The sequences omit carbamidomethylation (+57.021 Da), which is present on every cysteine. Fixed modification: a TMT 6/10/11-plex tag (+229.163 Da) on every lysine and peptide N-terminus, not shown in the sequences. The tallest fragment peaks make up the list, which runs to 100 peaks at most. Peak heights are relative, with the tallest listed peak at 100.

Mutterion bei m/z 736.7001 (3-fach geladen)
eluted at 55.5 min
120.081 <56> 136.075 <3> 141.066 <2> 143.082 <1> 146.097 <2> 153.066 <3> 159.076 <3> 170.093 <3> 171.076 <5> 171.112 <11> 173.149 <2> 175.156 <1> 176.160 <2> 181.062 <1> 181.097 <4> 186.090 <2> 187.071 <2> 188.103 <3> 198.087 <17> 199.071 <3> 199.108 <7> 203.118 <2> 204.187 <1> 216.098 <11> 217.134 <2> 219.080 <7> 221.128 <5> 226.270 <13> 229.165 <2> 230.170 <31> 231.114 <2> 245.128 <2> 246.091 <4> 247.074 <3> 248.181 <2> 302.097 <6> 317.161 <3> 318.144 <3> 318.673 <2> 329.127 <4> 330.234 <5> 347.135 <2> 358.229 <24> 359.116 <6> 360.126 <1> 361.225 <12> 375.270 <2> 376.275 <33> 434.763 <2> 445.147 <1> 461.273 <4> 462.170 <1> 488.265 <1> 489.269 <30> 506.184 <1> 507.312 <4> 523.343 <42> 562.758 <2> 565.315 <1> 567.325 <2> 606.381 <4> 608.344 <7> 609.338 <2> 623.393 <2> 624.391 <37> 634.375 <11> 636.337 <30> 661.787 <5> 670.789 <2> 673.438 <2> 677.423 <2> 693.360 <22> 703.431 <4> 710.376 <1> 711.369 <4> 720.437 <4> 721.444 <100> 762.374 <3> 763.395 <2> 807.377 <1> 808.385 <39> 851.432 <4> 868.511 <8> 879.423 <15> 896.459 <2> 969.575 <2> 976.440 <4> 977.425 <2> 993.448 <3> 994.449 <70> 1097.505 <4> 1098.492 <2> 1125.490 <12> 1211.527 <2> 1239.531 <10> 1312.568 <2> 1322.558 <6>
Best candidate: QMFGN(deam)ADMNTFPTFK
ID confidence: 0.99
Modified residues: deamidation on N5 | Elemental formula: C94[13C]8H152N20[15N]2O28S2 | Precursor mass error: -0.6 ppm | Share of listed intensity explained: 84% | Bonds covered: 14 of 14 | Protein match: ATP synthase peripheral stalk subunit F6, mitochondrial (ATP5PF, P18859) | Protein's organism: Homo sapiens
Interpreted peaks:
120.081	imm. F
159.076	int. N(deam)A-28
171.112	int. PT-28
181.097	int. PT-18
187.071	int. N(deam)A
188.103	int. NT-28
198.087	int. NT-18
199.108	int. PT
216.098	int. NT
217.134	int. FP-28
219.080	int. DM-28
230.170	cleaved tag
245.128	int. FP
246.091	int. MN
247.074	int. DM
302.097	int. N(deam)AD
329.127	int. MNT-18
330.234	a1
347.135	int. MNT
358.229	b1
359.116	int. GN(deam)AD
361.225	y4^2
376.275	y1
434.763	y5^2
461.273	a2
489.269	b2
523.343	y2
606.381	y3-18
608.344	a3
624.391	y3
636.337	b3
693.360	b4
703.431	y4-18
721.444	y4
808.385	b5
851.432	a6
868.511	y5
879.423	b6
976.440	b7-18
977.425	b7-17
994.449	b7
1125.490	b8
1239.531	b9
1322.558	b10-18

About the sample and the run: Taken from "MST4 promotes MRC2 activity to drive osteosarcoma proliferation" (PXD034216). Sample source (organism): Homo sapiens. Sample details: strain: SaOS-2; material: osteosarcoma cells; tmt mix: MST4 overexpression and empty vector control, three replicates each. Digestion: trypsin. Spectra were acquired by HCD fragmentation; the instrument was Orbitrap Fusion.